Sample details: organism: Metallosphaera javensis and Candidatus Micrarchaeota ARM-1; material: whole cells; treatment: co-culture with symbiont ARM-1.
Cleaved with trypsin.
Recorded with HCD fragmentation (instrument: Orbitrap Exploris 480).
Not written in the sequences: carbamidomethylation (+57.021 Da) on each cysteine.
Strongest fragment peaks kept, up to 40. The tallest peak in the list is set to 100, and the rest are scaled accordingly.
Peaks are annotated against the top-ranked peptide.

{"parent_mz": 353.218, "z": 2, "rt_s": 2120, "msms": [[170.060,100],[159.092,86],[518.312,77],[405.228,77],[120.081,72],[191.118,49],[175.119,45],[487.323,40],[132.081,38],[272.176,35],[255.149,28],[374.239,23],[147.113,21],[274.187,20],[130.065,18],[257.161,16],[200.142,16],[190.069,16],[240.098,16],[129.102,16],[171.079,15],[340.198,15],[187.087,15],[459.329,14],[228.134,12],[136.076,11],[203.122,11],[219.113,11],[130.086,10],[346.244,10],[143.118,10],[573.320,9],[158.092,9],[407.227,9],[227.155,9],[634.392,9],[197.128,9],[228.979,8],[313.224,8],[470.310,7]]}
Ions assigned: 120.08 Imm-F; 191.12 a2; 487.32 y5; 374.24 y4; 147.11 y1; 129.10 y1-H2O; 228.13 internal-LGG; 219.11 b2; 130.09 y1-NH3; 634.39 y6
Ranked matches:
* AFLGGLK [near certain]
Modifications: none; Theoretical neutral mass: 704.4221 Da; Bond coverage: 4 of 6; Order taken from the database: G4-L6